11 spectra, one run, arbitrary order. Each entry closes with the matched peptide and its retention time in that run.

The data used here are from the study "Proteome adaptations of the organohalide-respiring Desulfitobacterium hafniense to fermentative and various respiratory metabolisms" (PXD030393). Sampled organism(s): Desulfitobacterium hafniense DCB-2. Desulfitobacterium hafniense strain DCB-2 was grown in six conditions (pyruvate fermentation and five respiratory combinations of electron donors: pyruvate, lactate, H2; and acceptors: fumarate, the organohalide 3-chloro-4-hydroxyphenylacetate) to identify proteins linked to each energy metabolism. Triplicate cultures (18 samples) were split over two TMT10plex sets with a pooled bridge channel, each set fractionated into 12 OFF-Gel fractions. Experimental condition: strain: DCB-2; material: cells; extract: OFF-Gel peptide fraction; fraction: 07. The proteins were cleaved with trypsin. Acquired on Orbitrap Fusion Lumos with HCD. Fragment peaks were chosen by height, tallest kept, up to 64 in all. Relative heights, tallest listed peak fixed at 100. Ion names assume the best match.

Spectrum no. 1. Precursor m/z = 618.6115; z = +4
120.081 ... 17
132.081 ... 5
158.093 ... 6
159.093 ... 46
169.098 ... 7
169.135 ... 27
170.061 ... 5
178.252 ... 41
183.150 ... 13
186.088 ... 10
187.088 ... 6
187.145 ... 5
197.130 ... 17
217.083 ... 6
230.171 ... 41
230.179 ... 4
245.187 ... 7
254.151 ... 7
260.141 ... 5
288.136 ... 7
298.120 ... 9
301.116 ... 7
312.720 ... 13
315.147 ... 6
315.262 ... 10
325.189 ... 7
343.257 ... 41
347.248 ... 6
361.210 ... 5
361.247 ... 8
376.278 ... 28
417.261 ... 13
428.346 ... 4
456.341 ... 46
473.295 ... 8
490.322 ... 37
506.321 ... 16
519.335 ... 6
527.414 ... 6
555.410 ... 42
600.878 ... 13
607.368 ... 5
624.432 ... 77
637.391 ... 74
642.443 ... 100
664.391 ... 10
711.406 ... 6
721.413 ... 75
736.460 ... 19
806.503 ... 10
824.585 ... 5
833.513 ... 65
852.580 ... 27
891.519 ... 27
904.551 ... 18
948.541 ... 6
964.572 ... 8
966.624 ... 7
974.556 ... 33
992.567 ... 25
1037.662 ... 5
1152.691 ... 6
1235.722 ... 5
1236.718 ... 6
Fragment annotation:
| m/z | ion |
|---|---|
| 642.443 | b4 |
| 624.432 | b4-H2O |
| 637.391 | y3 |
| 833.513 | y5 |
| 456.341 | b2 |
| 159.093 | imm W |
| 555.410 | b3 |
| 230.171 | whole tag |
| 343.257 | b1 |
| 490.322 | y2 |
| 376.278 | y1 |
| 852.580 | b6 |
| 169.135 | int(PV-CO) |
| 736.460 | y4 |
| 904.551 | y6 |
| 120.081 | imm F |
| 197.130 | int(PV) |
| 417.261 | y5^2 |
| 315.262 | a1 |
| 186.088 | int(NA) |
| 473.295 | y2-NH3 |
| 288.136 | int(TW) |
| 169.098 | int(AP) |
| 325.189 | int(PIN) |
| 966.624 | b7 |
| 301.116 | int(NAD) |
| 315.147 | int(WQ) |
| 527.414 | a3 |
| 158.093 | int(NA-CO) |
| 1236.718 | b10-NH3 |
| 217.083 | int(DT) |
| 1152.691 | b9 |
| 1235.722 | b10-H2O |
| 1037.662 | b8 |
| 824.585 | a6 |
| 260.141 | int(TW-CO) |
| 428.346 | a2 |
ID: [TMT6plex]-IIVSPINADTWQAPVFNK[TMT6plex]
Assignment confidence: very high
Elution time: 118.5 minutes

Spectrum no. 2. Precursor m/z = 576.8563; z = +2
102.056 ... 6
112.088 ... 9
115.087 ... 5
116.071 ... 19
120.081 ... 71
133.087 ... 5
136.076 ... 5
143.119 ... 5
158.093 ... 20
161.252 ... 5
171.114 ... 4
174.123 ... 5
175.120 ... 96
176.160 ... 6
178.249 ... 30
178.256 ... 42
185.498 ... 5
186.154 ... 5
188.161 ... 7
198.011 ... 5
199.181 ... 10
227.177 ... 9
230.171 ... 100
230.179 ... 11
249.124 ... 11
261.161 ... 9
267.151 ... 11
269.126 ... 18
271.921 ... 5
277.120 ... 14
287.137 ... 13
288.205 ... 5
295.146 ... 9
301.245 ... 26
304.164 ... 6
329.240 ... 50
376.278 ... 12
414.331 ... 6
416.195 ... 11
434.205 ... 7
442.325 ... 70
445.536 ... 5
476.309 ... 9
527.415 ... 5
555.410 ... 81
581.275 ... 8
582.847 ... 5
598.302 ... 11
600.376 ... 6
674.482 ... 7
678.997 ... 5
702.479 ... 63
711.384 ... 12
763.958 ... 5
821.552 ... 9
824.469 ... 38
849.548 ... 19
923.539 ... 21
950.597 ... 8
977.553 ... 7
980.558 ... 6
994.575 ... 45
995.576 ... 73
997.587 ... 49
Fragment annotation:
| m/z | ion |
|---|---|
| 230.171 | whole tag |
| 175.120 | y1 |
| 555.410 | b3 |
| 120.081 | imm F |
| 442.325 | b2 |
| 702.479 | b4 |
| 329.240 | b1 |
| 824.469 | y6 |
| 301.245 | a1 |
| 158.093 | y1-NH3 |
| 849.548 | b5 |
| 277.120 | int(FE) |
| 287.137 | y2-NH3 |
| 711.384 | y5 |
| 249.124 | int(FE-CO) |
| 267.151 | int(FF-CO) |
| 598.302 | y4 |
| 199.181 | int(LL-CO) |
| 295.146 | int(FF) |
| 821.552 | a5 |
| 261.161 | int(LF) |
| 227.177 | int(LL) |
| 112.088 | imm R-NH3 |
| 581.275 | y4-NH3 |
| 434.205 | y3-NH3 |
| 674.482 | a4 |
| 304.164 | y2 |
| 414.331 | a2 |
| 102.056 | imm E |
| 527.415 | a3 |
ID: [TMT6plex]-VLLFFER
Assignment confidence: very high
Elution time: 114.4 minutes

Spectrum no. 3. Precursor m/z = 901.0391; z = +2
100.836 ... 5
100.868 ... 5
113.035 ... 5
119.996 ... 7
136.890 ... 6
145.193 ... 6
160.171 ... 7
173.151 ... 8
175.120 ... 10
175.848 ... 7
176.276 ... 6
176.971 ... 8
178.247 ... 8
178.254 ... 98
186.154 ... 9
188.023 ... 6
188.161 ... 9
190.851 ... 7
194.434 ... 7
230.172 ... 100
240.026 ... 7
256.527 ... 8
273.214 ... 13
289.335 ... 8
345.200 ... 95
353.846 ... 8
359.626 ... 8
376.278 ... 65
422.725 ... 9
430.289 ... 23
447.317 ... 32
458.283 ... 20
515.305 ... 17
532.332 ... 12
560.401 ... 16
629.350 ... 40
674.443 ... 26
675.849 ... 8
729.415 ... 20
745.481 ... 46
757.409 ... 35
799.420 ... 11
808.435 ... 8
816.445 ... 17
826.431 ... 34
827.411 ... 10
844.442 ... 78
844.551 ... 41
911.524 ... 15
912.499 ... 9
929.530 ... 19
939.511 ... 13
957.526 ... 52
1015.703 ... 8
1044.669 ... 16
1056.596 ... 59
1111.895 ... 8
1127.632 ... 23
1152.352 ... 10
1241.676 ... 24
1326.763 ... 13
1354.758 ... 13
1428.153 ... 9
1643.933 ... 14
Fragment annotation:
| m/z | ion |
|---|---|
| 230.172 | whole tag |
| 345.200 | b1 |
| 844.442 | b6 |
| 376.278 | y1 |
| 1056.596 | b8 |
| 957.526 | b7 |
| 745.481 | y5 |
| 844.551 | y6 |
| 629.350 | b4 |
| 757.409 | b5 |
| 826.431 | b6-H2O |
| 447.317 | y2 |
| 674.443 | y4 |
| 1241.676 | b10 |
| 1127.632 | b9 |
| 430.289 | a2 |
| 729.415 | a5 |
| 458.283 | b2 |
| 929.530 | a7 |
| 816.445 | a6 |
| 515.305 | b3 |
| 1044.669 | y8 |
| 560.401 | y3 |
| 1326.763 | y11-NH3 |
| 939.511 | b7-H2O |
| 1354.758 | b11 |
| 827.411 | b6-NH3 |
ID: [TMT6plex]-DIGNQSIVANLAK[TMT6plex]
Assignment confidence: very high
Elution time: 91.7 minutes

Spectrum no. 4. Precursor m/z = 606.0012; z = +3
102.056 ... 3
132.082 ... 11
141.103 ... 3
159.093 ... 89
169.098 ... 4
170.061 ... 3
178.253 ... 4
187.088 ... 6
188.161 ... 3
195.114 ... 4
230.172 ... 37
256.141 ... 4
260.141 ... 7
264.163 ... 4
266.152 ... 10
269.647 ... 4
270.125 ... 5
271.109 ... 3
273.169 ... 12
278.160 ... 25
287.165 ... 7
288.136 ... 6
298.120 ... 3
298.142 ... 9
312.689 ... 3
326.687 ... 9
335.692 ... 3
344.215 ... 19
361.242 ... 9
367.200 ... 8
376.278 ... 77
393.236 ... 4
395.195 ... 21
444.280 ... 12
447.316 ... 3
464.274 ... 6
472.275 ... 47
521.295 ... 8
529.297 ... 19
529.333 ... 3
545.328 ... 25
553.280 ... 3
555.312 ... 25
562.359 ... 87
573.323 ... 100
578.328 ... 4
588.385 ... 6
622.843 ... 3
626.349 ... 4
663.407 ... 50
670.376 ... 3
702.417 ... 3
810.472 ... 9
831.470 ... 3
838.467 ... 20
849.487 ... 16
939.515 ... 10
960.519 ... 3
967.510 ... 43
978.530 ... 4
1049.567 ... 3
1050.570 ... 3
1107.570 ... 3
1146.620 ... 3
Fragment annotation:
| m/z | ion |
|---|---|
| 573.323 | b3 |
| 159.093 | imm W |
| 562.359 | y2 |
| 376.278 | y1 |
| 663.407 | y3 |
| 472.275 | b2 |
| 967.510 | b7 |
| 230.172 | whole tag |
| 545.328 | a3 |
| 555.312 | b3-H2O |
| 395.195 | int(PPAE) |
| 838.467 | b6 |
| 344.215 | b1 |
| 849.487 | y4 |
| 273.169 | y2-NH3^2 |
| 444.280 | a2 |
| 266.152 | int(PPA) |
| 939.515 | a7 |
| 298.142 | int(PAE) |
| 810.472 | a6 |
| 367.200 | int(TPPA) |
| 260.141 | int(WT-CO) |
| 288.136 | int(WT) |
| 270.125 | int(WT-H2O) |
| 169.098 | int(PA) |
| 978.530 | y5 |
| 195.114 | int(PP) |
| 831.470 | y4-H2O |
| 960.519 | y5-H2O |
| 1146.620 | y7 |
| 102.056 | imm E |
| 141.103 | int(PA-CO) |
| 1050.570 | y6 13C |
| 670.376 | b4 |
| 1049.567 | y6 |
ID: [TMT6plex]-NQTPPAEWTWK[TMT6plex]
Assignment confidence: very high
Elution time: 89.2 minutes

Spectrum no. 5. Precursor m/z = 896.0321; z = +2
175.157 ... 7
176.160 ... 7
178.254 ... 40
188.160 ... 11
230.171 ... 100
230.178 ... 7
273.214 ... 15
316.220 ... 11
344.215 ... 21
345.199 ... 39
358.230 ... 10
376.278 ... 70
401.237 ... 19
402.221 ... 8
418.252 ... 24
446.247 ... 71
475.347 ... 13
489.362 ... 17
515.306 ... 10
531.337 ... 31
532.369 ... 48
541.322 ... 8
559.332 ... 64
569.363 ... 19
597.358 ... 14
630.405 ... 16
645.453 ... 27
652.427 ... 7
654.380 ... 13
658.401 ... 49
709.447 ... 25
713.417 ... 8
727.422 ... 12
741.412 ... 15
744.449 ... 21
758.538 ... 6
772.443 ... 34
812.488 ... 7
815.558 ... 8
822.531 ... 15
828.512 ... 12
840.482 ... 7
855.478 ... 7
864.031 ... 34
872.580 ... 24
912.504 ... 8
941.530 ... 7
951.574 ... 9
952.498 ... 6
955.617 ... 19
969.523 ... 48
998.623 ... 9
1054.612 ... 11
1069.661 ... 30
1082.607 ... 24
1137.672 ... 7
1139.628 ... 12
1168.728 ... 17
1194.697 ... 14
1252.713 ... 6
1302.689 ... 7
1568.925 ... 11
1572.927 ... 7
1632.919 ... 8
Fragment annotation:
| m/z | ion |
|---|---|
| 230.171 | whole tag |
| 376.278 | y1 |
| 969.523 | b8 |
| 709.447 | y4 |
| 1082.607 | b9 |
| 344.215 | b1 |
| 401.237 | b2 |
| 569.363 | a4 |
| 489.362 | y2 |
| 822.531 | y5 |
| 741.412 | b6 |
| 597.358 | b4 |
| 1194.697 | y9 |
| 654.380 | b5 |
| 1139.628 | b10 |
| 1054.612 | a9 |
| 316.220 | a1 |
| 951.574 | y6 |
| 713.417 | a6 |
| 941.530 | a8 |
| 652.427 | y3 |
| 812.488 | a7 |
| 1137.672 | y8 |
| 840.482 | b7 |
| 1302.689 | b11 |
| 952.498 | b8-NH3 |
ID: [TMT6plex]-NGPVGSVELGYLK[TMT6plex]
Assignment confidence: very high
Elution time: 94.3 minutes

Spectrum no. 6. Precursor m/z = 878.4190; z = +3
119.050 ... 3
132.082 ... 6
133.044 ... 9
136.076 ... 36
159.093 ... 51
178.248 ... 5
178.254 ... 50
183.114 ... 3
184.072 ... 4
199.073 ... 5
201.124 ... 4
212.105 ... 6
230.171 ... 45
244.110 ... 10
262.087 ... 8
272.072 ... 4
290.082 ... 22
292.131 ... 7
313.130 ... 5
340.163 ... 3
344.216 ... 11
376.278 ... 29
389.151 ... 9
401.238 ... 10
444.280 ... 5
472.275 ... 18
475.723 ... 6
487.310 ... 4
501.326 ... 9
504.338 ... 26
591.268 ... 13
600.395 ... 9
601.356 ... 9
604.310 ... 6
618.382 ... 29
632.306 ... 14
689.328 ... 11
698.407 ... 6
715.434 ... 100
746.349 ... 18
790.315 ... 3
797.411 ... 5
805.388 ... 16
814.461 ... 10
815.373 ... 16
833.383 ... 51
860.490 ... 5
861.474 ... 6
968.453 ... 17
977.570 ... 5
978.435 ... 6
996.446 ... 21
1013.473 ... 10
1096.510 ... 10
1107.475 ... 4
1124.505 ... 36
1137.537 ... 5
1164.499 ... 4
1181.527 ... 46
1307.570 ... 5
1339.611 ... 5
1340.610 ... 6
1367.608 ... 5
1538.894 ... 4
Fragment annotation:
| m/z | ion |
|---|---|
| 715.434 | y4 |
| 159.093 | imm W |
| 833.383 | b7 |
| 1181.527 | b10 |
| 230.171 | whole tag |
| 136.076 | imm Y |
| 1124.505 | b9 |
| 376.278 | y1 |
| 618.382 | y3 |
| 504.338 | y2 |
| 290.082 | int(C[Carbamidomethyl]E) |
| 996.446 | b8 |
| 746.349 | b6 |
| 472.275 | b3 |
| 968.453 | a8 |
| 805.388 | a7 |
| 815.373 | b7-H2O |
| 632.306 | b4 |
| 689.328 | b5 |
| 344.216 | b1 |
| 1096.510 | a9 |
| 401.238 | b2 |
| 244.110 | int(GW) |
| 389.151 | int(C[Carbamidomethyl]EV) |
| 133.044 | imm C(cam) |
| 601.356 | y3-NH3 |
| 262.087 | int(C[Carbamidomethyl]E-CO) |
| 292.131 | int(YQ) |
| 1340.610 | a11 13C |
| 978.435 | b8-H2O |
| 698.407 | y4-NH3 |
| 861.474 | y5-NH3 |
| 212.105 | int(PN) |
| 604.310 | a4 |
| 977.570 | y6 |
| 1367.608 | b11 |
| 1339.611 | a11 |
| 444.280 | a3 |
| 487.310 | y2-NH3 |
| 1164.499 | b10-NH3 |
| 1107.475 | b9-NH3 |
| 272.072 | int(C[Carbamidomethyl]E-H2O) |
| 340.163 | int(PNQ) |
ID: [TMT6plex]-NGAC[Carbamidomethyl]GGSYQGWC[Carbamidomethyl]EVYPNQK[TMT6plex]
Assignment confidence: very high
Elution time: 80.8 minutes

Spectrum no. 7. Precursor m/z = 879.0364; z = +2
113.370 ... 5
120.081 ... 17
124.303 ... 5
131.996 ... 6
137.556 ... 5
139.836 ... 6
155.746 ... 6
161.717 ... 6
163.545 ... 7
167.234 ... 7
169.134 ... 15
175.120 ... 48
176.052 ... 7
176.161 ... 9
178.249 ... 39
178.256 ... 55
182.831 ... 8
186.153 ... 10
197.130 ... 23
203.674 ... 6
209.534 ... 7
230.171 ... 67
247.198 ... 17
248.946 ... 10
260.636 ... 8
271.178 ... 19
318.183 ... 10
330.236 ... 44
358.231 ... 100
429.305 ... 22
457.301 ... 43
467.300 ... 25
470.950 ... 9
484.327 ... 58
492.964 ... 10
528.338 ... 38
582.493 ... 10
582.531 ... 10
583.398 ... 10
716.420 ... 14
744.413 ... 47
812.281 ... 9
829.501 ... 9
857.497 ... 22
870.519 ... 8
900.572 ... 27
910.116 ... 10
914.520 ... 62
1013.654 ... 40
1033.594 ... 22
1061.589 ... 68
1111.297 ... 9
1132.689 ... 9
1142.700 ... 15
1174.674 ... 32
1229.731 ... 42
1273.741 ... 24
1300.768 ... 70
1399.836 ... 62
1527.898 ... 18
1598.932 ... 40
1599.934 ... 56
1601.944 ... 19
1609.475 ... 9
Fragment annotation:
| m/z | ion |
|---|---|
| 358.231 | b1 |
| 1300.768 | y12 |
| 1061.589 | b8 |
| 230.171 | whole tag |
| 1399.836 | y13 |
| 914.520 | b7 |
| 484.327 | y4 |
| 175.120 | y1 |
| 744.413 | b5 |
| 330.236 | a1 |
| 457.301 | b2 |
| 1229.731 | y11 |
| 1013.654 | y9 |
| 528.338 | b3 |
| 1174.674 | b9 |
| 900.572 | y8 |
| 467.300 | y4-NH3 |
| 1273.741 | b10 |
| 197.130 | int(VP) |
| 857.497 | b6 |
| 1033.594 | a8 |
| 429.305 | a2 |
| 271.178 | y2-NH3 |
| 120.081 | imm F |
| 1142.700 | y10 |
| 169.134 | int(VP-CO) |
| 716.420 | a5 |
| 583.398 | y5 |
| 318.183 | int(LGF) |
| 829.501 | a6 |
| 870.519 | precursor-NH3^2 |
ID: [TMT6plex]-QVASELGFIVPVIR
Assignment confidence: very high
Elution time: 117.8 minutes

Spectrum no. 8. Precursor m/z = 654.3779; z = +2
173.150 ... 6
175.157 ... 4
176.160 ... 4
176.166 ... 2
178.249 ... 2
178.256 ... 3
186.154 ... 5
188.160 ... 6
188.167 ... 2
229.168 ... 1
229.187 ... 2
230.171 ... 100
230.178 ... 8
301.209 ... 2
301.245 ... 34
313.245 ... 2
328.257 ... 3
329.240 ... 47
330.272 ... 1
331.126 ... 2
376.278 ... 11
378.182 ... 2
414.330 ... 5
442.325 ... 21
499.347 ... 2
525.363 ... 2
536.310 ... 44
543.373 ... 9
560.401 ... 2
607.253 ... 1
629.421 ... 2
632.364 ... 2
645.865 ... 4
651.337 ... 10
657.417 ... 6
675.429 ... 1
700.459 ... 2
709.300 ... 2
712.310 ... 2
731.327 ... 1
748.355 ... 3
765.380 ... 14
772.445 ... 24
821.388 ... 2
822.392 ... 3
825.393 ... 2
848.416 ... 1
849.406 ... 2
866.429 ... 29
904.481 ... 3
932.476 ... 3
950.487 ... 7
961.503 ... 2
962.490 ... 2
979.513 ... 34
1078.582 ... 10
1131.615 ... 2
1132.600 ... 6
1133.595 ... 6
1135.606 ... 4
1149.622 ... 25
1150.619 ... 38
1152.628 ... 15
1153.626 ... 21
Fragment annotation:
| m/z | ion |
|---|---|
| 230.171 | whole tag |
| 329.240 | b1 |
| 536.310 | y2 |
| 979.513 | y6 |
| 301.245 | a1 |
| 866.429 | y5 |
| 772.445 | b5 |
| 442.325 | b2 |
| 765.380 | y4 |
| 376.278 | y1 |
| 651.337 | y3 |
| 543.373 | b3 |
| 657.417 | b4 |
| 414.330 | a2 |
| 645.865 | precursor-NH3^2 |
| 904.481 | a6 |
| 748.355 | y4-NH3 |
| 932.476 | b6 |
| 961.503 | y6-H2O |
| 331.126 | int(TND) |
| 629.421 | a4 |
| 962.490 | y6-NH3 |
| 525.363 | b3-H2O |
| 849.406 | y5-NH3 |
| 848.416 | y5-H2O |
ID: [TMT6plex]-VITNDC[Carbamidomethyl]K[TMT6plex]
Assignment confidence: very high
Elution time: 63.2 minutes

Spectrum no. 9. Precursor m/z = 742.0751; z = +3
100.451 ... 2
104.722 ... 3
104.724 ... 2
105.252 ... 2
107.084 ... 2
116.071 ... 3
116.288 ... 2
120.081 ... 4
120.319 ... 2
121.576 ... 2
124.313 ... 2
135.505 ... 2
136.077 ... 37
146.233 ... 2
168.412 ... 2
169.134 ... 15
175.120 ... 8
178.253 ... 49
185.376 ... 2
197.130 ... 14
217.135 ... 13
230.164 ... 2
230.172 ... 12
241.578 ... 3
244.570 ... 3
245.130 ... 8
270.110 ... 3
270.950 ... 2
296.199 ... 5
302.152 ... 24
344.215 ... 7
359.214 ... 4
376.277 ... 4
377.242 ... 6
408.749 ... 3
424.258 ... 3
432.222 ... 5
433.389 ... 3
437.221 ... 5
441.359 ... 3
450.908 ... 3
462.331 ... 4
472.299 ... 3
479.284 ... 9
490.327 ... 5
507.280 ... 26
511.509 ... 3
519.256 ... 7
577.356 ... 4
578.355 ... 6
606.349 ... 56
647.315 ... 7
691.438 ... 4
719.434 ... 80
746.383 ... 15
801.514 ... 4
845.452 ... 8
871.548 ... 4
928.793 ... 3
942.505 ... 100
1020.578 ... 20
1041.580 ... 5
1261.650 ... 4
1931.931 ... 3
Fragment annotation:
| m/z | ion |
|---|---|
| 942.505 | y9 |
| 719.434 | b4 |
| 606.349 | b3 |
| 136.077 | imm Y |
| 507.280 | b2 |
| 302.152 | int(PFG) |
| 1020.578 | b7 |
| 169.134 | int(VP-CO) |
| 746.383 | y7 |
| 197.130 | int(VP) |
| 217.135 | int(PF-CO) |
| 230.172 | whole tag |
| 479.284 | a2 |
| 845.452 | y8 |
| 245.130 | int(PF) |
| 175.120 | y1 |
| 519.256 | y5 |
| 647.315 | y6 |
| 344.215 | b1 |
| 578.355 | a3 |
| 296.199 | int(VPV) |
| 1041.580 | y10 |
| 432.222 | y4 |
| 691.438 | a4 |
| 120.081 | imm F |
| 1261.650 | y12 |
| 424.258 | int(PVVQ) |
ID: [TMT6plex]-NYVIPFGYVPVVQSAGER
Assignment confidence: very high
Elution time: 113.2 minutes

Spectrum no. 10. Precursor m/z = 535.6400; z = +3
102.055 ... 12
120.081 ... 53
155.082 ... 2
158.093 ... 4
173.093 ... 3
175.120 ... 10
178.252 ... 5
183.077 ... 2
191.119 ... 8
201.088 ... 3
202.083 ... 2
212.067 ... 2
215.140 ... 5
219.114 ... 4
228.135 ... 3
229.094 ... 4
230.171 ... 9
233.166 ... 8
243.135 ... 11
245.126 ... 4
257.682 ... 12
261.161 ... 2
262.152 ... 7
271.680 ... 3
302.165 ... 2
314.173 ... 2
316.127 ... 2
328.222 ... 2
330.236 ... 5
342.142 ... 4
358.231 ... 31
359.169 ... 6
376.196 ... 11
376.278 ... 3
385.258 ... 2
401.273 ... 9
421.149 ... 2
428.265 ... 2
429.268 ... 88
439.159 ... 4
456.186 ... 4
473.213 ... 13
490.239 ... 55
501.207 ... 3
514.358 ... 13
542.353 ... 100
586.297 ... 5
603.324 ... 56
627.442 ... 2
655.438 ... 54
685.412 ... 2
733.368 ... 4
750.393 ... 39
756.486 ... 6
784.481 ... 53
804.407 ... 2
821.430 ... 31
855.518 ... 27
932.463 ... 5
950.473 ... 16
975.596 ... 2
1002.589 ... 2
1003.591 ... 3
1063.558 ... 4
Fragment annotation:
| m/z | ion |
|---|---|
| 542.353 | b3 |
| 429.268 | b2 |
| 603.324 | y5 |
| 490.239 | y4 |
| 655.438 | b4 |
| 784.481 | b5 |
| 120.081 | imm F |
| 750.393 | y6 |
| 358.231 | b1 |
| 821.430 | y7 |
| 855.518 | b6 |
| 950.473 | y8 |
| 514.358 | a3 |
| 473.213 | y4-NH3 |
| 102.055 | imm E |
| 243.135 | int(LE) |
| 376.196 | y3 |
| 175.120 | y1 |
| 230.171 | whole tag |
| 401.273 | a2 |
| 191.119 | int(AF-CO) |
| 233.166 | int(FL-CO) |
| 262.152 | y2 |
| 359.169 | y3-NH3 |
| 756.486 | a5 |
| 932.463 | y8-H2O |
| 215.140 | int(LE-CO) |
| 586.297 | y5-NH3 |
| 330.236 | a1 |
| 245.126 | y2-NH3 |
| 1063.558 | y9 |
| 229.094 | int(NN) |
| 158.093 | y1-NH3 |
| 733.368 | y6-NH3 |
| 219.114 | int(AF) |
| 228.135 | int(LN) |
| 173.093 | int(EA-CO) |
| 201.088 | int(EA) |
| 627.442 | a4 |
| 804.407 | y7-NH3 |
| 1002.589 | b7 |
| 261.161 | int(FL) |
| 183.077 | int(EA-H2O) |
| 314.173 | int(LEA) |
| 316.127 | int(NNS) |
| 202.083 | int(NS) |
| 302.165 | y5^2 |
ID: [TMT6plex]-QAILEAFLNNSR
Assignment confidence: very high
Elution time: 110.2 minutes

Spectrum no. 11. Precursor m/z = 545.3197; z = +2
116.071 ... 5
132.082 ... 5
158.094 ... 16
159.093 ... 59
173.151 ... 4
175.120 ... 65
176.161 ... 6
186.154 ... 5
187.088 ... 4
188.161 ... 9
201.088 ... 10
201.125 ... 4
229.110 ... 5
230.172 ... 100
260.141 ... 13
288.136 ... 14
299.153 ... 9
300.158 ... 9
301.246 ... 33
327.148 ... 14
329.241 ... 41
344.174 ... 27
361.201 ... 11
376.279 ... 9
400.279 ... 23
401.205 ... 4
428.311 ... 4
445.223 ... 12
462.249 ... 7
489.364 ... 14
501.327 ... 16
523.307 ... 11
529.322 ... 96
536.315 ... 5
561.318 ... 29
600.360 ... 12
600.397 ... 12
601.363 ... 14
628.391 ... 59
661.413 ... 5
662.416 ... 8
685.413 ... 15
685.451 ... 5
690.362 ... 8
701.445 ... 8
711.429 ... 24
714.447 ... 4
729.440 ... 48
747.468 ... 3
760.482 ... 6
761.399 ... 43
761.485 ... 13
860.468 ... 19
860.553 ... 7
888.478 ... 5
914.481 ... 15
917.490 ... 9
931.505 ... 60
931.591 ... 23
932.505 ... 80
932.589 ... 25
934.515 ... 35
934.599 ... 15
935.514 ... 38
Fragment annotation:
| m/z | ion |
|---|---|
| 230.172 | whole tag |
| 529.322 | b3 |
| 175.120 | y1 |
| 159.093 | imm W |
| 628.391 | b4 |
| 729.440 | b5 |
| 761.399 | y6 |
| 329.241 | b1 |
| 301.246 | a1 |
| 561.318 | y4 |
| 344.174 | y2-NH3 |
| 711.429 | b5-H2O |
| 400.279 | b2 |
| 158.094 | y1-NH3 |
| 501.327 | a3 |
| 288.136 | int(TW) |
| 260.141 | int(TW-CO) |
| 445.223 | y3-NH3 |
| 600.397 | a4 |
| 361.201 | y2 |
| 201.088 | int(AE) |
| 300.158 | int(AEV) |
| 690.362 | y5 |
| 701.445 | a5 |
| 462.249 | y3 |
| 536.315 | precursor-H2O^2 |
| 401.205 | int(AEVT) |
| 201.125 | int(VT) |
ID: [TMT6plex]-VAEVTWR
Assignment confidence: very high
Elution time: 74.7 minutes